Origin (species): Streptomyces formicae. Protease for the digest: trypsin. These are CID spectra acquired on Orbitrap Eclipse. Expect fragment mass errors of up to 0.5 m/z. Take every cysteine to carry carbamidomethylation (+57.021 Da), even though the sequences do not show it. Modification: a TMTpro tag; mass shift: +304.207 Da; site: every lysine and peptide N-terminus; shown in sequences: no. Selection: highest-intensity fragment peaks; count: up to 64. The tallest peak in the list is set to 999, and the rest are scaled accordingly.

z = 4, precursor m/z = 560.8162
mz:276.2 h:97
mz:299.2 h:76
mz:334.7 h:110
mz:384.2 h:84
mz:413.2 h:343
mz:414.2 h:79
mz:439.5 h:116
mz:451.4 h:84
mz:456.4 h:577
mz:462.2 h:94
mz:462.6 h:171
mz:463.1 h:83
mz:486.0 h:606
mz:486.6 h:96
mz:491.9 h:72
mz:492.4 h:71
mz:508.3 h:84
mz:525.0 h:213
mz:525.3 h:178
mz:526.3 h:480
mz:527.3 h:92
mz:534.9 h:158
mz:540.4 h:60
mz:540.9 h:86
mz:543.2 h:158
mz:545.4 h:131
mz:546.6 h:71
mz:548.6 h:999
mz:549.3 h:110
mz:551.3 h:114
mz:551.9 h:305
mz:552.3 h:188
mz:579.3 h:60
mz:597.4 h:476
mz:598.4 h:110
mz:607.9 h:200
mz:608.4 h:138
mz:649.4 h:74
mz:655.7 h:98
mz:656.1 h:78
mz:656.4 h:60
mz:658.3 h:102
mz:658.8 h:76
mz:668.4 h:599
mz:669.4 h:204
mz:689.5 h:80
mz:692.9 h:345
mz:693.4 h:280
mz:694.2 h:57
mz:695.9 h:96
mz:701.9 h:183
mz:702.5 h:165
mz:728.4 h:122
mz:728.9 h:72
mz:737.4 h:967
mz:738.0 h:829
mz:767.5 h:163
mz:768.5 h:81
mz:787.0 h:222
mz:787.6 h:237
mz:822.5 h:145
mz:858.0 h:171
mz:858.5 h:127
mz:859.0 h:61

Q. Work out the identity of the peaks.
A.
* 737.4 = b12(2+)
* 668.4 = y6
* 526.3 = y4
* 597.4 = y5
* 692.9 = b11-H2O(2+)
* 413.2 = y3
* 787.0 = b13(2+)
* 669.4 = y6+i
* 607.9 = b9(2+)
* 701.9 = b11(2+)
* 858.0 = b15(2+)
* 767.5 = y7
* 822.5 = b14(2+)
* 334.7 = y6(2+)
* 598.4 = y5+i
* 658.3 = b10(2+)
* 276.2 = y2
* 527.3 = y4+i
* 508.3 = y4-H2O
* 768.5 = y7+i
* 414.2 = y3+i
* 299.2 = y5(2+)
* 649.4 = b10-H2O(2+)
* 579.3 = y5-H2O
* 656.4 = y13(2+)

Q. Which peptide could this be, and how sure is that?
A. ANRPEGTALTSAVAALHTR
Certainty: secure, 99%
Other candidates: nothing close

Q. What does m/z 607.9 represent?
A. Peak m/z 607.9 -> b9(2+): the first 9 residues (ANRPEGTAL), charge 2+.

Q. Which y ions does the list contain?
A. y2, y3, y4, y5, y6, y7 and y13.